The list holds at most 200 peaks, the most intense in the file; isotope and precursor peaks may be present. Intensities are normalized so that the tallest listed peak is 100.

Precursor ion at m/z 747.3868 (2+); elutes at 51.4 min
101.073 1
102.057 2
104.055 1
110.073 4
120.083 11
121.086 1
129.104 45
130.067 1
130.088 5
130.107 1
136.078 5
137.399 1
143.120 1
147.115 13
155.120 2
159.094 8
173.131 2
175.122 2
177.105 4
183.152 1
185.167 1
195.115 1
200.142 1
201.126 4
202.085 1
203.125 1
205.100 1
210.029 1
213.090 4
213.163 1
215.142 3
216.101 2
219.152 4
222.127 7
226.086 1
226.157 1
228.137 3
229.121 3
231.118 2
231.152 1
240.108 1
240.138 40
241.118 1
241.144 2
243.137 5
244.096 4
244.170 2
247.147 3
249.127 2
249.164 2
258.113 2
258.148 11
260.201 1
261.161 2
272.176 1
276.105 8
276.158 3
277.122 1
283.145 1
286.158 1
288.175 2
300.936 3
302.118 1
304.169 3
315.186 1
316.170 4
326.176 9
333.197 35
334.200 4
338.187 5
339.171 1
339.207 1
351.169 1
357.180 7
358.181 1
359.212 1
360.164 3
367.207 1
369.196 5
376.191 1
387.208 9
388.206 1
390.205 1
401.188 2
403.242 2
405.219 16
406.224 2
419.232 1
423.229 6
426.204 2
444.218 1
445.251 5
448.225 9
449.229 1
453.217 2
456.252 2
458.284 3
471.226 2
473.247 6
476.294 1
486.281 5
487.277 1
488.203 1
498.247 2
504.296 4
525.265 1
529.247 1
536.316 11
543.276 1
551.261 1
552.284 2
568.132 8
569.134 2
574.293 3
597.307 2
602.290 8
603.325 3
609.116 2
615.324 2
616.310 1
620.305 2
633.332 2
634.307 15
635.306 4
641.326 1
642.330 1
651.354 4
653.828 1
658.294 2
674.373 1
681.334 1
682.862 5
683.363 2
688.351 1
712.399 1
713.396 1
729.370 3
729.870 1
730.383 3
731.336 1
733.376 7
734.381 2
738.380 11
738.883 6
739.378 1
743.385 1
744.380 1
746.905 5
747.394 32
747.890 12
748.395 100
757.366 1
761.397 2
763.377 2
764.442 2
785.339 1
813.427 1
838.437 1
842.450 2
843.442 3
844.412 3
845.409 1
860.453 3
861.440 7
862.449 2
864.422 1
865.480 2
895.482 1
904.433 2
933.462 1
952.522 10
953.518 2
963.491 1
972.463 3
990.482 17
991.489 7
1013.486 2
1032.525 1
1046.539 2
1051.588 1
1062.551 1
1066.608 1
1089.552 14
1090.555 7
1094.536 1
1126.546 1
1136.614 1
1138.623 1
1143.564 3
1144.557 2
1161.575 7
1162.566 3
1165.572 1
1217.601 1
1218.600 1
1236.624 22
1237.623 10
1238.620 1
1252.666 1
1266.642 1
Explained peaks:
ion	m/z
Q immonium	101.07
a1	102.06
F immonium	120.08
F immonium isotope	121.09
y1-H2O	129.10
y1-NH3	130.09
y1-H2O isotope	130.11
y1	147.12
W immonium	159.09
internal QV-CO	200.14
internal VE-CO	201.13
internal FV-CO	219.15
internal QV	228.14
internal VE	229.12
b2-H2O	240.14
b2-NH3	241.12
internal FV	247.15
internal EQ	258.11
b2	258.15
internal VW	286.16
internal WD	302.12
y2-H2O	315.19
y2-NH3	316.17
y2	333.20
y2 isotope	334.20
internal FVE-H2O	358.18
internal FVE	376.19
b3-H2O	387.21
internal VWD	401.19
b3	405.22
b3 isotope	406.22
y3	448.23
y3 isotope	449.23
internal VEQV	456.25
b4-H2O	486.28
internal WDW	488.20
internal QVWD	529.25
b5-H2O	615.32
b5-NH3	616.31
b5	633.33
y4	634.31
y4 isotope	635.31
y10 2+	682.86
y10 2+ isotope	683.36
y5	733.38
y5 isotope	734.38
parent-H2O 2+	738.38
parent-H2O 2+ isotope	738.88
parent-H2O 2+ 2nd isotope	739.38
b6-H2O	743.39
b6	761.40
b7-H2O	842.45
b7-NH3	843.44
y6-NH3	844.41
y6-NH3 isotope	845.41
b7	860.45
y6	861.44
y6 isotope	862.45
y7-H2O	972.46
y7	990.48
y7 isotope	991.49
b8	1046.54
y8	1089.55
y8 isotope	1090.56
b9-H2O	1143.56
b9	1161.58
y9	1236.62
y9 isotope	1237.62
y9 2nd isotope	1238.62
Match: EKFVEQVWDWK (99%)
Mods: none
Share of listed intensity explained: 49%
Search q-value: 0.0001
Observed mass: 1492.759 Da
Stretches of unproven order: none
Probably co-isolated: LENSVSTIVVDYR (2+), giving y1 175.12, b2 243.14, y2 338.19, b3 357.18, b4 444.22, y3 453.22, y4 552.28, y5 651.35, y6 764.44, y8 952.52, y9 1051.59, y10 1138.62, y11 1252.67

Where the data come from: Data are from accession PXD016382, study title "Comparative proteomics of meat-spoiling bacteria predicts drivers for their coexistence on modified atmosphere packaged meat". Sample conditions: material: bacterial cells; medium: meat simulation medium; time: exponential growth phase. Digestion of the proteins employed trypsin. The mass spectrometer used was Q Exactive HF-X, with HCD as the fragmentation method.